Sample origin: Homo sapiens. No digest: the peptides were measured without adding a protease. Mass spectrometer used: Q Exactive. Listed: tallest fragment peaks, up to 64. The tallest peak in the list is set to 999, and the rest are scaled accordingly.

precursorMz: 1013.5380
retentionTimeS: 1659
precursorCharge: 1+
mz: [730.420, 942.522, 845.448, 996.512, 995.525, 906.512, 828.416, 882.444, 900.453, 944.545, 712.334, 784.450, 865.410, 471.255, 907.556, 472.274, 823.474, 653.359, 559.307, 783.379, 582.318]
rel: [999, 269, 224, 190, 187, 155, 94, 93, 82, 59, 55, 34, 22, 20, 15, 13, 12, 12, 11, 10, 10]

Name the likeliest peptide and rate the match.
APDGSQRAVL [99%]

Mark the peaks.
b(7) = 712.334, y(7) = 730.420, b(8) = 783.379, y(8)-NH3 = 828.416, y(8) = 845.448, b(9)-NH3 = 865.410, b(9) = 882.444, p-H2O = 995.525, p-NH3 = 996.512

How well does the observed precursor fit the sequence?
The theoretical m/z is 1013.5374, which gives an error of +0.6 ppm.

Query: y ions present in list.
y7 and y8.

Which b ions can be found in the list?
b7, b8 and b9.

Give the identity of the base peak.
The ion y(7) accounts for m/z 730.420: the last 7 residues (GSQRAVL), charge 1+.